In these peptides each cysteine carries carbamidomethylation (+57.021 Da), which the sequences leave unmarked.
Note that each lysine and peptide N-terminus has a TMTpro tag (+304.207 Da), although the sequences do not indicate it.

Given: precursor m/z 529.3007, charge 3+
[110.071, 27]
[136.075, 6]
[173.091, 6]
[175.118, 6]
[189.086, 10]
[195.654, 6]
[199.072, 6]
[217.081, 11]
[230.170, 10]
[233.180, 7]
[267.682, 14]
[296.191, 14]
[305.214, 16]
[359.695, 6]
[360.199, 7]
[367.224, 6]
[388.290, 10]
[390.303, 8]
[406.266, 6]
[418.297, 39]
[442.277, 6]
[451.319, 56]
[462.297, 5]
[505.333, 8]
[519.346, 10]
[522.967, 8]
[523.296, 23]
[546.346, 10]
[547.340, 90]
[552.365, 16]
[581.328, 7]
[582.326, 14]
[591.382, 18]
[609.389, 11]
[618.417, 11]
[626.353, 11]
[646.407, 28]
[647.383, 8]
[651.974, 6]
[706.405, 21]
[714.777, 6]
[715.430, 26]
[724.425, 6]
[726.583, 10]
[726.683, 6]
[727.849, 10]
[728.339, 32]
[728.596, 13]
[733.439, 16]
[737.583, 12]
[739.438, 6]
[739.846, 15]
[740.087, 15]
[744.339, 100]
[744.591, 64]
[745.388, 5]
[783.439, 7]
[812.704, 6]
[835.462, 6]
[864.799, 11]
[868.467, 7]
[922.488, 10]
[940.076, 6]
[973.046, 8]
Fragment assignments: y1 (451.319) | y2 (552.365) | y3 (609.389) | b1 (418.297) | b2 (547.340) | b3 (646.407) | b4 (733.439) | y2-H2O++ (267.682) | y3-H2O (591.382) | y3-H2O++ (296.191) | y4-H2O (706.405) | b4-H2O (715.430) | a1 (390.303) | a2 (519.346) | a3 (618.417) | prec-H2O+++ (523.296) | int(SE-CO) (189.086) | int(SE-H2O) (199.072) | int(SE) (217.081) | intact tag (305.214)
Candidate: IEVSEDGTK
Conf.: almost certain, 99%
Modifications: only the fixed ones; Calculated monoisotopic mass: 1584.8856 Da; From protein: Glia-derived nexin (SERPINE2, P07093); Protein's organism: Homo sapiens; Order not shown by the fragments: E5-D6

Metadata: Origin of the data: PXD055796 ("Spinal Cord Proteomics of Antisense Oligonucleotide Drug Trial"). The sample was sourced from Homo sapiens. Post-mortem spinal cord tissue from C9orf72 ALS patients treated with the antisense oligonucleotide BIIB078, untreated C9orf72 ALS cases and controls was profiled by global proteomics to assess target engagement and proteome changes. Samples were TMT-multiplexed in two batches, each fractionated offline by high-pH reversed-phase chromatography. Proteins were proteolysed with trypsin. Fragment spectra were generated by HCD and measured on Orbitrap Astral.